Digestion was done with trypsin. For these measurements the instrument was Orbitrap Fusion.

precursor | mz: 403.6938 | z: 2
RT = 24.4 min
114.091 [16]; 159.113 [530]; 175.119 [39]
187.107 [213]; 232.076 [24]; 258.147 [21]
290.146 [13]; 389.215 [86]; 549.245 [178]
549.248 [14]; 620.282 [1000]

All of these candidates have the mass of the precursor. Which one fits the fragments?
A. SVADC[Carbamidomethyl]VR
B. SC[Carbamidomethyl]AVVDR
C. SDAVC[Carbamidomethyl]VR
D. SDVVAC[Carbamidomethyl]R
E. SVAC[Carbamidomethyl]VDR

E. For the b and y ions, the match counts are 5 for A, 3 for B, 1 for C, 1 for D and 7 for E.

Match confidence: 99%
Peak identities:
- 175.119: y_1
- 290.146: y_2
- 389.215: y_3
- 549.245: y_4
- 620.282: y_5
- 187.107: b_2
- 258.147: b_3
- 159.113: a_2
- 232.076: internal AC[Carbamidomethyl]